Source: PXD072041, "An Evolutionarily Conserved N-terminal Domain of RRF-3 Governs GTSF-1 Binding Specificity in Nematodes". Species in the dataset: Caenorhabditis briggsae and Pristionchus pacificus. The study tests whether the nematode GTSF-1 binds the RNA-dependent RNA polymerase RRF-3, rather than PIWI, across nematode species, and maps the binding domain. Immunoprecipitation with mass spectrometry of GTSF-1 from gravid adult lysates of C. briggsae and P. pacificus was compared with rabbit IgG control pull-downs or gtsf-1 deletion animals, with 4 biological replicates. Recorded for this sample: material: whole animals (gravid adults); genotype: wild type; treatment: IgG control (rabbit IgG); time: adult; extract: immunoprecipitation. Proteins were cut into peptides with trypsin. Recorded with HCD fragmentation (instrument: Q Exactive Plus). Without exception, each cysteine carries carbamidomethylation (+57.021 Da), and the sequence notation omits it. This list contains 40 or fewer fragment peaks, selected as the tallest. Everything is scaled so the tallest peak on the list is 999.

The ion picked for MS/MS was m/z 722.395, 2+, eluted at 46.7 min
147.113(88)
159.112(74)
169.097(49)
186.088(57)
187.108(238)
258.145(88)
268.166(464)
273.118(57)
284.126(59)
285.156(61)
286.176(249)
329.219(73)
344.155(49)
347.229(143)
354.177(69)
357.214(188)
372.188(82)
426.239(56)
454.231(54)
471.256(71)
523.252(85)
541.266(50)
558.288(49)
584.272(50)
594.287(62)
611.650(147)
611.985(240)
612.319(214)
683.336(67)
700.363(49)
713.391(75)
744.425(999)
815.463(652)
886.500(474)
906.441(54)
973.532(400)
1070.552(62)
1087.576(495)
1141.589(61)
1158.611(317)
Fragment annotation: y(1) = 147.113 | a(2) = 159.112 | b(2)-H2O = 169.097 | AN internal = 186.088 | b(2) = 187.108 | SVA internal = 258.145 | b(3)-H2O = 268.166 | ANS internal = 273.118 | VAN internal = 285.156 | b(3) = 286.176 | y(3)-H2O = 329.219 | ANSA internal = 344.155 | y(3) = 347.229 | b(4) = 357.214 | SVAN internal = 372.188 | b(5)-NH3 = 454.231 | b(5) = 471.256 | b(6)-NH3 = 541.266 | b(6) = 558.288 | b(8)-NH3 = 683.336 | b(8) = 700.363 | prec-H2O^2 = 713.391 | y(7) = 744.425 | y(8) = 815.463 | y(9) = 886.500 | y(10) = 973.532 | y(11)-NH3 = 1070.552 | y(11) = 1087.576 | y(12)-NH3 = 1141.589 | y(12) = 1158.611
Call: VSVANSAAPSNVTVK (prob. 0.99)
Formula: C61H106N18O22; Explained intensity: 85%; Bond coverage: 9 of 14; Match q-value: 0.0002; Observed mass: 1442.775 Da